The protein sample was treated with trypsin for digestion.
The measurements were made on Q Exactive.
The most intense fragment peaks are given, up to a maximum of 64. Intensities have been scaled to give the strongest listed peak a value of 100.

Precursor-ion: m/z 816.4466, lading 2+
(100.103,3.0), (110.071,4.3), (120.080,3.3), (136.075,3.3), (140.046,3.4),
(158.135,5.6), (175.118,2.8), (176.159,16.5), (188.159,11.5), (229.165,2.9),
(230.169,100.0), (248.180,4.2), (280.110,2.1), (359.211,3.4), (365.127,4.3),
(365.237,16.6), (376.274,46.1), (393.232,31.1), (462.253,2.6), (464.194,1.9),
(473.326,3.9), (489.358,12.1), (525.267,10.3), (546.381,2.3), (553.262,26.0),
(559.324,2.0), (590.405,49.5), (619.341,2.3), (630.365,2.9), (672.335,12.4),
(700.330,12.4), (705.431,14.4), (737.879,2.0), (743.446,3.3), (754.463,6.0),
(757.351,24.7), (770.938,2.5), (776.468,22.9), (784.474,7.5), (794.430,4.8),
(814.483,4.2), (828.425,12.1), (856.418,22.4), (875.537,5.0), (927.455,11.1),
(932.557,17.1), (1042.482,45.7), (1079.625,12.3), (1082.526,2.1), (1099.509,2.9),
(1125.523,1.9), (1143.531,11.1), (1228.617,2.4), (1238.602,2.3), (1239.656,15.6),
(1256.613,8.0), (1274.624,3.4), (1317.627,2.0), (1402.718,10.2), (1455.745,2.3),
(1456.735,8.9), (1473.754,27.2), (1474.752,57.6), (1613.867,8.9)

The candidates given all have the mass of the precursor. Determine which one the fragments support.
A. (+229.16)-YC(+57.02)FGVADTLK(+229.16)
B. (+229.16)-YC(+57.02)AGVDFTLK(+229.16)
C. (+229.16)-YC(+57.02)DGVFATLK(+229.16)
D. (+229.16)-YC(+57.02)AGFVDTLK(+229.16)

A
Matched ions (b and y): 18 for A, 10 for B, 10 for C and 12 for D.

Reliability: 0.99
Identified fragments:
m/z 120.08: immonium F
m/z 136.08: immonium Y
m/z 230.17: tag ion
m/z 365.13: internal C(+57.02)FG
m/z 365.24: a1
m/z 376.27: y1
m/z 393.23: b1
m/z 464.19: internal C(+57.02)FGV
m/z 489.36: y2
m/z 525.27: a2
m/z 553.26: b2
m/z 590.41: y3
m/z 672.34: a3
m/z 700.33: b3
m/z 705.43: y4
m/z 757.35: b4
m/z 776.47: y5
m/z 828.43: a5
m/z 856.42: b5
m/z 875.54: y6
m/z 927.46: b6
m/z 932.56: y7
m/z 1042.48: b7
m/z 1079.63: y8
m/z 1125.52: b8-H2O
m/z 1143.53: b8
m/z 1228.62: a9
m/z 1238.60: b9-H2O
m/z 1239.66: y9
m/z 1256.61: b9